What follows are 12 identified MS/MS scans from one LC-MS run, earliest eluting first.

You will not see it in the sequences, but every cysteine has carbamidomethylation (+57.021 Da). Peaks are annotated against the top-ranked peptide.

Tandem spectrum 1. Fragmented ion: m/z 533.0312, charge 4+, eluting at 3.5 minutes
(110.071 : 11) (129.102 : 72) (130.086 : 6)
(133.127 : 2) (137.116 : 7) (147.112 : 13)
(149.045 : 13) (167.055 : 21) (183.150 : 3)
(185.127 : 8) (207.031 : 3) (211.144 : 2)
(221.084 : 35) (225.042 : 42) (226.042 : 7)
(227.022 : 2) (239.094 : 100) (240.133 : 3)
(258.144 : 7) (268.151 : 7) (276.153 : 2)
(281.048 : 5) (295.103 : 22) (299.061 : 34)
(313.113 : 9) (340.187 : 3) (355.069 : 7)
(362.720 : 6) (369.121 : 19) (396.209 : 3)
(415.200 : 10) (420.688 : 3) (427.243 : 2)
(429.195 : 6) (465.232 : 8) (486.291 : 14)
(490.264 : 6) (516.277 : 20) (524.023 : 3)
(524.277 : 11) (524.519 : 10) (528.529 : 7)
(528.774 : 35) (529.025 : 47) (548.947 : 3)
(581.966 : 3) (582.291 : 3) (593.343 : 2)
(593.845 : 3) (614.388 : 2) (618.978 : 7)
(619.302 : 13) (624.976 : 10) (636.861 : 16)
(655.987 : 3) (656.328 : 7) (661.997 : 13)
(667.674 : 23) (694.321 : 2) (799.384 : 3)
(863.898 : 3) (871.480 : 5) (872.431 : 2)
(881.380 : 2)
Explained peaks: b2++ 129.102, precursor-NH3++++ iso1 529.025, precursor-NH3++++ 528.774, y17+++ 667.674, y11++ 636.861, y4+ 486.291, y1+ 147.112, imm(H) 110.071, y16+++ 624.976, precursor-H2O++++ 528.529, y2-H2O+ 258.144, y1-NH3+ 130.086, b7++ 429.195, y6-H2O++ 362.720, y7+ 871.480, internal-PLE 340.187, y10++ iso1 593.845, y15+++ 581.966, b7-NH3++ 420.688, y5+ 614.388, y15++ 872.431, y2+ 276.153, y7-H2O++ 427.243, y10++ 593.343
Interpretation: KKESSCHSSVKEQKPLEK (99%)
Modifications: only the fixed ones; Chemical formula: C89H153N27O31S; Bond coverage: 10 of 17

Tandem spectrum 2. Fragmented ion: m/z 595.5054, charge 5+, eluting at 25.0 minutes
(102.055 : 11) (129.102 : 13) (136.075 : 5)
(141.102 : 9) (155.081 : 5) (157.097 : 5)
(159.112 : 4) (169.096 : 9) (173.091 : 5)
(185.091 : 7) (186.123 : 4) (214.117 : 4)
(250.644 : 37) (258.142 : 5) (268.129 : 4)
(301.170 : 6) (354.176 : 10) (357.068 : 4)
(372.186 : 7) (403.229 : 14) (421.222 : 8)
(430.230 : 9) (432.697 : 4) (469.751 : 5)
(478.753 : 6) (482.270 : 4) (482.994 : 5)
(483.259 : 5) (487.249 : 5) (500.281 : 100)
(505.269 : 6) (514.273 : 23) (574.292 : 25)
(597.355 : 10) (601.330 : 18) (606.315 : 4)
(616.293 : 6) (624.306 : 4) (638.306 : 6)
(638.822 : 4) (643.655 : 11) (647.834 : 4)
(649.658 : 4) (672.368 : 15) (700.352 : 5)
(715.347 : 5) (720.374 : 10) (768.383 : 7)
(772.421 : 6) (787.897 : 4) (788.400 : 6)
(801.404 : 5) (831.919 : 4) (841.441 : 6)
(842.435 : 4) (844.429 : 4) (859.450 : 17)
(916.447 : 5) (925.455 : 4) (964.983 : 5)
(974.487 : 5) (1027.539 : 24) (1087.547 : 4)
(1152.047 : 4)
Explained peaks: y5+ 500.281, y5++ 250.644, b10+ 1027.539, b10++ 514.273, y6+ 601.330, b8+ 859.450, y7+ 672.368, y4+ 403.229, b2++ 129.102, imm(E) 102.055, internal-PGAQ 354.176, internal-PA 169.096, internal-PA-CO 141.102, b8++ 430.230, b8-H2O++ 421.222, y24+++ 768.383, internal-SP 185.091, b8-H2O+ 841.441, b10-H2O++ 505.269, y6++ 301.170, b9++ 478.753, b7+ 772.421, y16++ iso1 788.400, internal-AT 173.091, internal-SP-CO 157.097, y8+ 801.404, b9-H2O++ 469.751, y5-NH3+ 483.259, y19-H2O++ 916.447, y20-H2O++ 964.983, b7+++ 258.142, internal-PG 155.081, b14++ 700.352, y16++ 787.897, b12++ 606.315, y19++ 925.455, y20+++ 649.658, b13-H2O++ 647.834, b8-NH3+ 842.435
Interpretation: KKEVDATSPAPSTSSTVKTEGAEATPGAQK (90%)
Modifications: none; Chemical formula: C124H209N35O49; Bond coverage: 14 of 29

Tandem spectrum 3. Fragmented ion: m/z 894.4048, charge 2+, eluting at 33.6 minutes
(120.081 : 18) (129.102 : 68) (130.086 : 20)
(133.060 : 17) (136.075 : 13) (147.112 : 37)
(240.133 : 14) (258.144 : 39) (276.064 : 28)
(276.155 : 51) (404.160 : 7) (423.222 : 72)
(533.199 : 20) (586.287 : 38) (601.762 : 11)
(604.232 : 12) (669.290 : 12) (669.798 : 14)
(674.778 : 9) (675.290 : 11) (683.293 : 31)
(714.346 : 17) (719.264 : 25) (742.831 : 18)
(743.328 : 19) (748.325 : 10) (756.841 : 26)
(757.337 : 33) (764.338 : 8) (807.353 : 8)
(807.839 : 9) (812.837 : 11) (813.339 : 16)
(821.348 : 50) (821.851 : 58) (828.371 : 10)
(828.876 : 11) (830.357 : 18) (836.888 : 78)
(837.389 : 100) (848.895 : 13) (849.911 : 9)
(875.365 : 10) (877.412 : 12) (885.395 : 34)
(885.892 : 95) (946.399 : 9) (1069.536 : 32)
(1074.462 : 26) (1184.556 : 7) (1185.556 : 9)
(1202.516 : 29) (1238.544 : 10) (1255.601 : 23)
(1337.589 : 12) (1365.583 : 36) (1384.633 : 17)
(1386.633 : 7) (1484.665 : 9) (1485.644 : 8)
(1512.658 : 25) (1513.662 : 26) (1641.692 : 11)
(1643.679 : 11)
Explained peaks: y13++ iso1 837.389, precursor-NH3++ 885.892, y13++ 836.888, y3+ 423.222, y1-H2O+ 129.102, b13++ iso1 821.851, y2+ 276.155, b13++ 821.348, y2-H2O+ 258.144, y4+ 586.287, y1+ 147.112, b11+ 1365.583, precursor-H2O++ 885.395, y8+ 1069.536, b11++ 683.293, b10+ 1202.516, b2+ 276.064, b9+ 1074.462, b12+ iso1 1513.662, b6+ 719.264, b12+ 1512.658, y10+ 1255.601, b4+ 533.199, y1-NH3+ 130.086, imm(F) 120.081, y11+ 1384.633, y5+ 714.346, b13-NH3++ iso1 813.339, imm(Y) 136.075, a11+ 1337.589, b5+ 604.232, y13-NH3++ iso1 828.876, b10++ 601.762, b13-NH3++ 812.837, b13+ 1641.692, y13-NH3++ 828.371, b7+ 875.365, y9+ iso1 1185.556, b11-NH3++ 674.778, b8+ 946.399, y9+ 1184.556, b3+ 404.160
Interpretation: DCKEADRAQQYFEK (99%)
Modifications: only the fixed ones; Chemical formula: C75H114N22O27S; Bond coverage: 13 of 13

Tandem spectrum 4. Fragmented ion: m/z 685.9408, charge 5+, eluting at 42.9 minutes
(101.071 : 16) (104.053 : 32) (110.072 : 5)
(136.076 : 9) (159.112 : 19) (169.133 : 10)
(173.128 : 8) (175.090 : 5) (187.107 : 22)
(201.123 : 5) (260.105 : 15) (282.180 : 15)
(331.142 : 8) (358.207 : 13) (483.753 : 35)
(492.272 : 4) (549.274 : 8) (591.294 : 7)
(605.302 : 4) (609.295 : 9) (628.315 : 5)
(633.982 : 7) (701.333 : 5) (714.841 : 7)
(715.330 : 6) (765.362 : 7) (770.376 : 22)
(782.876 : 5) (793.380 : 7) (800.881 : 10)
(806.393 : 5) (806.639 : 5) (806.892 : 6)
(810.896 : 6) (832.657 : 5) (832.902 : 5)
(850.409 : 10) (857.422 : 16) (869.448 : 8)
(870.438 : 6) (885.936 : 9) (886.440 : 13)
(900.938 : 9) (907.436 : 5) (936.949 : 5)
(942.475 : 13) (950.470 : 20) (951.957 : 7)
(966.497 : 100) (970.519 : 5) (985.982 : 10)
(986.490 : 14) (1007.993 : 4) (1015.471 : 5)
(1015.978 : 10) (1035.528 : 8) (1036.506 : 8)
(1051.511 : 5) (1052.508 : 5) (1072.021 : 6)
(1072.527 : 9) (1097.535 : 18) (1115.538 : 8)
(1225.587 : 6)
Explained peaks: y9+ 966.497, y9++ 483.753, imm(M) 104.053, b2+ 187.107, y7+ 770.376, b19++ 950.470, a2+ 159.112, y10+ 1097.535, imm(Q) 101.071, b3-H2O+ 282.180, internal-MQ 260.105, b18++ 886.440, y3+ 358.207, internal-PVSTSH 609.295, internal-SL-CO 173.128, b21++ 1035.528, y10++ 549.274, y8+ 869.448, internal-AMQ 331.142, b19+++ 633.982, b18+++ 591.294, y11+ 1225.587, internal-SL 201.123, imm(H) 110.072
Interpretation: VSLASPNRGPPGTHGTNQQVAMQMPVSTSHPNK (90%)
Modifications: none; Chemical formula: C143H233N47O47S2; Bond coverage: 10 of 32

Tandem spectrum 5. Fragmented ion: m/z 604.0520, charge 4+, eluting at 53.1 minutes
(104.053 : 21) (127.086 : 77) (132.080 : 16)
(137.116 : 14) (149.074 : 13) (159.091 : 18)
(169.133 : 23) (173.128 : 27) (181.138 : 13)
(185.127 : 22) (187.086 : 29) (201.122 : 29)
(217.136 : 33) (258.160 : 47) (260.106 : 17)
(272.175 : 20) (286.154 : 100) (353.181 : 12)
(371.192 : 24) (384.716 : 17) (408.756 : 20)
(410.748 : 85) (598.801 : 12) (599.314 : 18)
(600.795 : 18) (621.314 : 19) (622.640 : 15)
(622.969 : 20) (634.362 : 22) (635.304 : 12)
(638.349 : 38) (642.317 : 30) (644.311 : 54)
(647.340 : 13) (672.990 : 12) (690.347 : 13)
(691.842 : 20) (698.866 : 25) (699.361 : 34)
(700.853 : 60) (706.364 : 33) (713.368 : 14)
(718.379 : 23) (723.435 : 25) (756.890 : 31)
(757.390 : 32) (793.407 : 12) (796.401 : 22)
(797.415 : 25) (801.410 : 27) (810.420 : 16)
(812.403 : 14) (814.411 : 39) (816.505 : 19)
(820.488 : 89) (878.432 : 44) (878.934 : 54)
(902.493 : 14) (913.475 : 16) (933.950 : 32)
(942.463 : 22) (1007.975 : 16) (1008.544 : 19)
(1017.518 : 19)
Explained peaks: b2+ 286.154, y16++ iso1 878.934, a2+ 258.160, y16++ 878.432, y13++ 706.364, y14++ iso1 757.390, y17-NH3++ 933.950, y14++ 756.890, internal-DAIA 371.192, y6+ 718.379, y17++ 942.463, imm(M) 104.053, y11++ 621.314, y9+ 1017.518, imm(W) 159.091, y18++ 1007.975, y15-H2O++ 812.403, y8+ 902.493, y5+ 647.340
Interpretation: VWIMQNETGISHDAIAQESKR (99%)
Modifications: none; Chemical formula: C103H165N31O34S; Bond coverage: 11 of 20

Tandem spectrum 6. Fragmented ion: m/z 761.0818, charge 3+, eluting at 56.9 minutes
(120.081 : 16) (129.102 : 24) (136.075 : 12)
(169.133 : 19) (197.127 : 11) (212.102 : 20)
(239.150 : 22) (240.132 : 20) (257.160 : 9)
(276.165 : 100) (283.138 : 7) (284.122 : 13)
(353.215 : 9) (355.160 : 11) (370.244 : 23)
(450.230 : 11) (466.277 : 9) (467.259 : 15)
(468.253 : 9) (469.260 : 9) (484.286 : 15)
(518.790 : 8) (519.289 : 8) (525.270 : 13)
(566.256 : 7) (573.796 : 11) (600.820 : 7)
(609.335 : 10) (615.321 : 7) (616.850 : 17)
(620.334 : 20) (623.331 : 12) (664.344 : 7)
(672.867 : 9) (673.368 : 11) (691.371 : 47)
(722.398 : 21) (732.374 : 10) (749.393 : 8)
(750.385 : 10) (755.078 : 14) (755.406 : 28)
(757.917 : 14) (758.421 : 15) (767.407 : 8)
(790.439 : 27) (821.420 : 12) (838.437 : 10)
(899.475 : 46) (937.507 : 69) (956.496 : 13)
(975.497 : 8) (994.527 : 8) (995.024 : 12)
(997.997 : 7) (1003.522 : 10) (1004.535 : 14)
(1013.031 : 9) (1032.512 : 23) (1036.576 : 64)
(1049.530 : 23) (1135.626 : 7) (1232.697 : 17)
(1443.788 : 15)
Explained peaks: y2+ 276.165, y8+ 937.507, y9+ 1036.576, y6+ 691.371, y17++ 899.475, precursor-NH3+++ 755.406, y7+ 790.439, b10-NH3+ 1032.512, b3+ 370.244, b10+ 1049.530, b2-H2O+ 239.150, y13++ 722.398, b2-NH3+ 240.132, y5+ 620.334, internal-NP 212.102, internal-PV-CO 169.133, y11+ 1232.697, y11++ 616.850, b2-H2O++ 120.081, y14++ iso1 758.421, b4+ 484.286, b4-NH3+ 467.259, y13+ 1443.788, precursor-H2O+++ 755.078, y14++ 757.917, y18++ 956.496, internal-PAD 284.122, b10++ 525.270, b19-NH3++ 995.024, b12++ 623.331, b8-NH3+ 821.420, internal-PV 197.127, b11++ 573.796, internal-PADA 355.160, b13++ iso1 673.368, b8+ 838.437, y8++ 469.260, b13++ 672.867, b9++ 468.253, b3-NH3+ 353.215, b2+ 257.160, y19++ 1013.031, b4-H2O+ 466.277, y4+ 519.289, b19-H2O++ 994.527, b7-H2O+ 749.393, b7+ 767.407, y9++ 518.790, internal-PADAPN 566.256, internal-NPA 283.138
Interpretation: QKLNPADAPNPVVFVATKDTR (99%)
Modifications: none; Chemical formula: C101H165N29O31; Bond coverage: 15 of 20

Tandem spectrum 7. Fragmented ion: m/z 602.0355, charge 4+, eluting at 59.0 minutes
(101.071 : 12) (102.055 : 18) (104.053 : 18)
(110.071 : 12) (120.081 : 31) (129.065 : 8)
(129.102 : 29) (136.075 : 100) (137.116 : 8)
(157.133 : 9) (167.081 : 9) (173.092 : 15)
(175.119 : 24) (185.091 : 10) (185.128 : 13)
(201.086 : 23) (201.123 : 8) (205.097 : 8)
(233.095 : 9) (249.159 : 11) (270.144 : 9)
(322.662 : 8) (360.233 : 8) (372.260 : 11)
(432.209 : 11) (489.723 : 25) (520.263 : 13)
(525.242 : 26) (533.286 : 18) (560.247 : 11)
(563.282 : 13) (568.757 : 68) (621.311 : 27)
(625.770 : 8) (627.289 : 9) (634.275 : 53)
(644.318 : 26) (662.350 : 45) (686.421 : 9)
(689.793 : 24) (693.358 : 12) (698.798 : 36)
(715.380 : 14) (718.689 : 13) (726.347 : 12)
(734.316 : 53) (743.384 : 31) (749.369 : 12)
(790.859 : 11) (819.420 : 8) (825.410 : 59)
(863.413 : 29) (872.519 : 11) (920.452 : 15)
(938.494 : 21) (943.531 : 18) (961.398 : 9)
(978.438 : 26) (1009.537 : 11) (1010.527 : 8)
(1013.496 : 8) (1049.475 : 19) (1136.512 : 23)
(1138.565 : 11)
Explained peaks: imm(Y) 136.075, y10++ 568.757, b7+ 825.410, y11++ 634.275, y13++ 734.316, b6+ 662.350, y12++ 698.798, imm(F) 120.081, y7+ 863.413, y5+ 621.311, y8+ 978.438, y9++ 525.242, y8++ 489.723, y1+ 175.119, y12-H2O++ 689.793, y10+ 1136.512, internal-AE 201.086, b8+ 938.494, y9+ 1049.475, imm(M) 104.053, imm(E) 102.055, internal-AE-CO 173.092, internal-LA 185.128, y4+ 520.263, b5+ 563.282, imm(Q) 101.071, y6+ 749.369, y7++ 432.209, b9+ 1009.537, y10-NH3++ 560.247, y14++ 790.859, b10+ 1138.565, b3-NH3+ 270.144, internal-LA-CO 157.133, y3+ 360.233, internal-GF 205.097
Interpretation: TKGFEVYLAEMSADNQTCGKR (99%)
Modifications: only the fixed ones; Chemical formula: C101H161N29O35S2; Bond coverage: 15 of 20

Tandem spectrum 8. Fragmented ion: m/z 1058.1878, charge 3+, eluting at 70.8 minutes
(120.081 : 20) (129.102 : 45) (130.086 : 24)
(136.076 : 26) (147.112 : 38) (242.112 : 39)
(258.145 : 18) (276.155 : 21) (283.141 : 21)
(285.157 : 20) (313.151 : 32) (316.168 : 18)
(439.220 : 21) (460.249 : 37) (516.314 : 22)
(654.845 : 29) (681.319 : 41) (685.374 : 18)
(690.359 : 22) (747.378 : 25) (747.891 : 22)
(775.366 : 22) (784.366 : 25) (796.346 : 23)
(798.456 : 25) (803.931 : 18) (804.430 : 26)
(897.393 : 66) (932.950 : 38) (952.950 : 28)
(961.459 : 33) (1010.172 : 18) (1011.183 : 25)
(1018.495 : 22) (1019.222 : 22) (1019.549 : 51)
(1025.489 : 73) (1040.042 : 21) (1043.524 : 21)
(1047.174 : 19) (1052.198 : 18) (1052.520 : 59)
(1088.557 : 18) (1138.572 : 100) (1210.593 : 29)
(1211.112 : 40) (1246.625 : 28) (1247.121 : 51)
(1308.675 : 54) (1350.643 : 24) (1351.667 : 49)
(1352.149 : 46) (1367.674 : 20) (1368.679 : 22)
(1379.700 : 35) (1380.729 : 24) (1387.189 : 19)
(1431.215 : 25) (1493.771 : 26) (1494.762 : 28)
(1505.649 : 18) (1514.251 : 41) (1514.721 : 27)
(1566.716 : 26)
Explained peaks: y9+ 1138.572, y8+ 1025.489, y7+ 897.393, precursor-NH3+++ 1052.520, y11+ 1308.675, b24++ iso1 1247.121, y1-H2O+ 129.102, y5+ 681.319, b3+ 242.112, b18++ 932.950, y1+ 147.112, y12+ 1379.700, b19++ 961.459, b4+ 313.151, y11++ 654.845, b24++ 1246.625, y13+ iso1 1494.762, b19-NH3++ 952.950, y13+ 1493.771, b15+ 1566.716, y14++ iso1 804.430, imm(Y) 136.076, y13++ 747.378, b13+ 1350.643, y1-NH3+ 130.086, y6+ 796.346, y12++ 690.359, y2+ 276.155, y3+ 439.220, a4+ 285.157, imm(F) 120.081, b26++ 1367.674, y24++ 1387.189, y2-H2O+ 258.145, y27+++ 1010.172, precursor-H2O+++ 1052.198, y14++ 803.931
Interpretation: SGPASTFNDRVFASELNAGIIKTDQNYEK (99%)
Modifications: none; Chemical formula: C138H214N38O48; Bond coverage: 18 of 28

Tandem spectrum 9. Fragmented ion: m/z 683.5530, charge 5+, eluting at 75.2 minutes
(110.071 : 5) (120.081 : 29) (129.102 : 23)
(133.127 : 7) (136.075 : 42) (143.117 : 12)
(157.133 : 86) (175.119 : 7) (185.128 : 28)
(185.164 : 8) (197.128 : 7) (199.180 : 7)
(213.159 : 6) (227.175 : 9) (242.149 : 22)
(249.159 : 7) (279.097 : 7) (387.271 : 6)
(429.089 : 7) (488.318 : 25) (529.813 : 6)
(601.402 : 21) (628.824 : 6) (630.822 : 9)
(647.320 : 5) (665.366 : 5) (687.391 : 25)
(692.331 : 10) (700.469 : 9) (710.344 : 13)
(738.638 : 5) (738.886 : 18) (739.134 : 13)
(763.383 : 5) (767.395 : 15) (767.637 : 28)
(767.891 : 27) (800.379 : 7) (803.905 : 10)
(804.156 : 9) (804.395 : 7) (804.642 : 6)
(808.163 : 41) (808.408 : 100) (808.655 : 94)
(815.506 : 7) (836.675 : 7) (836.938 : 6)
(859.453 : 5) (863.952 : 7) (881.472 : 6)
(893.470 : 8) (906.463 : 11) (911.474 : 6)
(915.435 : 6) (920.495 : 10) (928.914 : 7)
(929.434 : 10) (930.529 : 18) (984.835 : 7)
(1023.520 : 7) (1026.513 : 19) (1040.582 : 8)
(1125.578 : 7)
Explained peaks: a2+ 157.133, imm(Y) 136.075, imm(F) 120.081, b2+ 185.128, y12++ 687.391, y4+ 488.318, y5+ 601.402, y8+ 930.529, y6+ 700.469, y1+ 175.119, y3+ 387.271, y9++ 529.813, y22+++ 859.453
Interpretation: ALYDFEVKDKEADKDCLPFAKDDVLTVIR (90%)
Modifications: only the fixed ones; Chemical formula: C153H241N37O49S; Bond coverage: 10 of 28

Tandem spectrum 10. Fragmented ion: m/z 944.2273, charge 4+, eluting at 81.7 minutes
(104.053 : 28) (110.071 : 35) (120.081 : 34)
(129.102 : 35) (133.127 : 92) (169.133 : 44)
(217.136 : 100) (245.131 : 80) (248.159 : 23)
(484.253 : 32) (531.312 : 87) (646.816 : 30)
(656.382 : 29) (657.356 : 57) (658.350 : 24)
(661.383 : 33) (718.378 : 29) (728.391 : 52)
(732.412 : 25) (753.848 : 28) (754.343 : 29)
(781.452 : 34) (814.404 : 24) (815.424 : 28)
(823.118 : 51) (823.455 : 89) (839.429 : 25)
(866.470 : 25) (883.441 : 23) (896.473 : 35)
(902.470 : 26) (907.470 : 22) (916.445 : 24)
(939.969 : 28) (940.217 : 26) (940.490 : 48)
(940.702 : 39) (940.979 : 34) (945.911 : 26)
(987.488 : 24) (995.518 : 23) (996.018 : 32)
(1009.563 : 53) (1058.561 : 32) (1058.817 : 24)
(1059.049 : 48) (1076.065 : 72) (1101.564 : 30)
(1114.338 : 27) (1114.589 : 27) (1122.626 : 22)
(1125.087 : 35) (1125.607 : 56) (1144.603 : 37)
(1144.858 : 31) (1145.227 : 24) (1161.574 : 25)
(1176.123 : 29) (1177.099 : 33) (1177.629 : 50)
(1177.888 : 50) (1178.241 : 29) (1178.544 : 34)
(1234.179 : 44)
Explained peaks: a2+ 217.136, y5+ 531.312, b2+ 245.131, y19++ 1076.065, y20++ 1125.607, y9+ 1009.563, imm(H) 110.071, y1-H2O+ 129.102, y8+ 896.473, imm(F) 120.081, y7+ 781.452, b11++ 646.816, b13-NH3++ 754.343, y21++ 1176.123, b7+ 815.424, b13-H2O++ 753.848, precursor-NH3++++ 939.969, imm(M) 104.053, precursor-NH3++++ iso1 940.217, b8+ 902.470, y2+ 248.159
Interpretation: IMVEDKVSFENMTVGEESKQEQLILDHLPSVTK (90%)
Modifications: none; Chemical formula: C164H269N41O56S2; Bond coverage: 12 of 32

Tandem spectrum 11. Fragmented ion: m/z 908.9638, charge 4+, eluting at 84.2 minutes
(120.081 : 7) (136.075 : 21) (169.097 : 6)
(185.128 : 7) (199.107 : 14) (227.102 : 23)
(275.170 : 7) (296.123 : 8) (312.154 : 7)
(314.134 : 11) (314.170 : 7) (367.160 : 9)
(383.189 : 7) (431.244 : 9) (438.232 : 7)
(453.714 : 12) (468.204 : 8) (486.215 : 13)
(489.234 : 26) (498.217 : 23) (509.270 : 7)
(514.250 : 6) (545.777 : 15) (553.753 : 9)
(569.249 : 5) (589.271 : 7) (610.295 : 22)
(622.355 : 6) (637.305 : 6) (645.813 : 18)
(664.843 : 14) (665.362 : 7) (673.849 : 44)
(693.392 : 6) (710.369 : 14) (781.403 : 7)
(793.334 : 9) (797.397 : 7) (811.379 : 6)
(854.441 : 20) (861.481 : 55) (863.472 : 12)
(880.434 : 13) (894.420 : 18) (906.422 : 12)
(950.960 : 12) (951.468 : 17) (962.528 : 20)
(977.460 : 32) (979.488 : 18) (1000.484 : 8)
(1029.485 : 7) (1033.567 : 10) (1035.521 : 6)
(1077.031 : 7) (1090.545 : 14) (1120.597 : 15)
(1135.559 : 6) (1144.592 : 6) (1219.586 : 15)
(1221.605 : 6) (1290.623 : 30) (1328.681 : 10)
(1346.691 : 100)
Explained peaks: y14+ 1346.691, y9+ 861.481, y14++ 673.849, b8+ 977.460, b11+ 1290.623, b8++ 489.234, internal-PE 227.102, internal-PVDAD 498.217, b10++ 610.295, imm(Y) 136.075, y10+ 962.528, b16++ 894.420, b11++ 645.813, b17++ iso1 951.468, b10+ 1219.586, b9++ 545.777, y12+ 1120.597, internal-TP 199.107, b9+ 1090.545, y14-H2O++ 664.843, internal-PESAT 486.215, b7++ 453.714, b17++ 950.960, b7+ 906.422, internal-PES 314.134, y11+ 1033.567, y27++ 1328.681, y9++ 431.244, b6+ 793.334, internal-PES-H2O 296.123, b18++ 1000.484, internal-LA 185.128, y4+ 438.232, internal-AIE 314.170, y5+ 509.270, internal-PVD 312.154, internal-APVD 383.189, y3+ 275.170, y6+ 622.355, b21-NH3++ 1135.559, y7+ 693.392, b11-NH3++ 637.305, internal-AP 169.097
Interpretation: YRCGQQLAIEAPVDADLVSTVPESATPAALAYAGK (99%)
Modifications: only the fixed ones; Chemical formula: C159H254N42O53S; Bond coverage: 19 of 34

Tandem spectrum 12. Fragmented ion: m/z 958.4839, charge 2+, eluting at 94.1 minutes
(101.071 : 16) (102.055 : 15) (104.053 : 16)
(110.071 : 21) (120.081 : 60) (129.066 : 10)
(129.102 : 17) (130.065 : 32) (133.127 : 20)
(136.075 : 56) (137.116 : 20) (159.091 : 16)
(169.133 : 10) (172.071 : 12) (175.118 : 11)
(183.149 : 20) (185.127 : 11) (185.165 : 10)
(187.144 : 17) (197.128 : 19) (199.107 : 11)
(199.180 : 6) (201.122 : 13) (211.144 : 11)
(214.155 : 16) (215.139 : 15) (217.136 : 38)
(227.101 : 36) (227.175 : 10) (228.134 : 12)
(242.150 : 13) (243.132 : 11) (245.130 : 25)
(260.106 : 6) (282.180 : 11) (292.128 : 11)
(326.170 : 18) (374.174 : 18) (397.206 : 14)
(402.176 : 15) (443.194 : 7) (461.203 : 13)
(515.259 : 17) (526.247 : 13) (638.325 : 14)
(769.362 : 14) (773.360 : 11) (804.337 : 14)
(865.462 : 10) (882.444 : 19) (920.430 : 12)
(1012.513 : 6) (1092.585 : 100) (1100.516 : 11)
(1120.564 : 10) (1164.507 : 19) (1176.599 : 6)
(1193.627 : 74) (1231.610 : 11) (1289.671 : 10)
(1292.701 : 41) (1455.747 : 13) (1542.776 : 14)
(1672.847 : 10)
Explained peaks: y9+ 1092.585, y10+ 1193.627, imm(Y) 136.075, y11+ 1292.701, a2+ 217.136, b2+ 245.130, internal-PI-CO 183.149, y7+ 882.444, b3+ 374.174, imm(M) 104.053, imm(E) 102.055, internal-LE-CO 215.139, y6+ 769.362, y13+ 1542.776, y5+ 638.325, internal-VT 201.122, y12+ 1455.747, b4+ 461.203, y1+ 175.118, internal-PI 211.144, internal-TP 199.107, internal-LE 243.132, internal-IL 227.175, b4-H2O+ 443.194, internal-IL-CO 199.180, y10-NH3+ 1176.599
Interpretation: MLESYVTPILMSYVNR (99%)
Modifications: none; Chemical formula: C86H138N20O25S2; Bond coverage: 10 of 15

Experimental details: This sample is of Homo sapiens origin. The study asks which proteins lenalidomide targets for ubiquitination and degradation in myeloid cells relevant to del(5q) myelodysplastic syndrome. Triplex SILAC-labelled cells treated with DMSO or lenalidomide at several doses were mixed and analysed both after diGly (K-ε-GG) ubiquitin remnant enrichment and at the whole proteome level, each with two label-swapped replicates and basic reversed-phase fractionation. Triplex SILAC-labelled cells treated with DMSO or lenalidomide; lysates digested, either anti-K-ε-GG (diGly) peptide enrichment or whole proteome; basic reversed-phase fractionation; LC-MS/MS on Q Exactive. Conditions of this sample: extract: whole proteome; method: triplex SILAC (light/medium/heavy), basic reversed-phase fractionation, Q Exactive; silac mix: light lenalidomide 1 uM, medium lenalidomide 10 uM, heavy DMSO; fraction: 11. The digestion used trypsin. Fragmentation used: HCD.